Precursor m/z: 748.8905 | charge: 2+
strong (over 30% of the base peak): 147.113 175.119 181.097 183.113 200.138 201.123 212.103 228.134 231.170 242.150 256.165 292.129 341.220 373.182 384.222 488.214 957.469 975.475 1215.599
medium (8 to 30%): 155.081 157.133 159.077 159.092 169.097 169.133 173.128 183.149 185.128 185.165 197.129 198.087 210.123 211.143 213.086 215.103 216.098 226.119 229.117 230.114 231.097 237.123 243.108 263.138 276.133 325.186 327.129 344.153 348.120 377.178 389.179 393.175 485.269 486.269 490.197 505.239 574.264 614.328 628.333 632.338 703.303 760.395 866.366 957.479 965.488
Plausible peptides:
1. AAIQTFQNTYQVL 99%
Elemental formula: C68H105N17O21
Error: -0.4 ppm
Share of listed intensity explained: 25%
Backbone bonds with an ion: 6 of 12
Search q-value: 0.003
Source protein: U5 small nuclear ribonucleoprotein 40 kDa protein (SNRNP40, Q96DI7)
Taxon: Homo sapiens
Order not fixed by the main ion series: A1-I3, N8-Q11, V12-L13
Explained peaks: 231.170 (y2); 256.165 (b3); 341.220 (y3-H2O); 384.222 (b4); 632.338 (b6); 377.178 (int. QTF); 614.328 (b6-H2O); 957.479 (b9-H2O); 344.153 (int. QNT); 760.395 (b7); 485.269 (b5); 505.239 (int. QTFQ); 393.175 (int. TYQ)

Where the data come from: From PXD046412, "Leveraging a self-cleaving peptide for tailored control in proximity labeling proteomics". The biological material was derived from Homo sapiens. Sample conditions: material: cells; extract: streptavidin pull-down of biotinylated proteins. The proteins underwent trypsin digestion. Instrument | Q Exactive HF. Charge deconvolution was applied to those fragments whose charge was readable.